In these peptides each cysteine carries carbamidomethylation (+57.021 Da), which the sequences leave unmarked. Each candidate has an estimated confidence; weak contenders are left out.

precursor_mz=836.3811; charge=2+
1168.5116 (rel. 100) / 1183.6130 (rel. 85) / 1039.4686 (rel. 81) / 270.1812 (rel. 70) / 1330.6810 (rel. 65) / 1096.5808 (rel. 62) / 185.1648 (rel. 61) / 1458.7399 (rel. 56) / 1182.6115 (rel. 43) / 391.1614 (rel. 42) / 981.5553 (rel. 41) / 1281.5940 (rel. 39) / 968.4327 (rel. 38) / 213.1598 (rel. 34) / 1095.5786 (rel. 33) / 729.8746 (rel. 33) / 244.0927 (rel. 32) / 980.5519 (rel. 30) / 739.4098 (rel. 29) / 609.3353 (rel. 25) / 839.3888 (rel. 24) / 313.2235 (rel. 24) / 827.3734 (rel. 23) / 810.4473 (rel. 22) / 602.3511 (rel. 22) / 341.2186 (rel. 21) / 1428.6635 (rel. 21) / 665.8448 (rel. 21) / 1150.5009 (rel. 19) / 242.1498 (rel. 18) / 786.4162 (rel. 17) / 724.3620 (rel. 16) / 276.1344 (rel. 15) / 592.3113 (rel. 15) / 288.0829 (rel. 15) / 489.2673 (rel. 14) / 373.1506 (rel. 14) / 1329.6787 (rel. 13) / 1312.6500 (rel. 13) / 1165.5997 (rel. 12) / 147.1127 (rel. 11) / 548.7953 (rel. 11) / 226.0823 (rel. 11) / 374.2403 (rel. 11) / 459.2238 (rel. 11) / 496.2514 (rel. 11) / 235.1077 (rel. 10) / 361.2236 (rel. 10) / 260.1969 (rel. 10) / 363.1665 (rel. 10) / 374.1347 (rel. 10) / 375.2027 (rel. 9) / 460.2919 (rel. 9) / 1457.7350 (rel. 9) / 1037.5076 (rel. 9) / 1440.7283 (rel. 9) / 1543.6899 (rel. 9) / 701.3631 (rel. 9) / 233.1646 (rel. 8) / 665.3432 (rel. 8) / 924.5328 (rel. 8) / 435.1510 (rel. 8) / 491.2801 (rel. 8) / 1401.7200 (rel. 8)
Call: QDFIEAEDDLSSFR
Probability correct: 99%
Other candidates: none in contention
Modifications: none; Molecular formula: C72H106N18O28; Monoisotopic mass: 1670.7424 Da; Mass error: +3.1 ppm; Explained intensity: 34%; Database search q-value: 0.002; Organism: Homo sapiens; Residues whose order the peaks leave open: S11-R14
Fragment matches: [(1168.5116, "y10"), (1039.4686, "y9"), (391.1614, "b3"), (1281.5940, "y11"), (968.4327, "y8"), (244.0927, "b2"), (609.3353, "y5"), (839.3888, "y7"), (827.3734, "parent-H2O++"), (1428.6635, "y12"), (1150.5009, "y10-H2O"), (724.3620, "y6"), (592.3113, "y5-NH3"), (373.1506, "b3-H2O"), (226.0823, "b2-H2O"), (496.2514, "y4"), (363.1665, "a3"), (374.1347, "b3-NH3"), (1543.6899, "y13")]

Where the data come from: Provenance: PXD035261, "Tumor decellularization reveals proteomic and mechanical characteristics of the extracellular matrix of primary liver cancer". Taxonomy: Homo sapiens. Enzyme used for proteolysis: trypsin. Fragmentation: HCD; instrument: Orbitrap Fusion Lumos.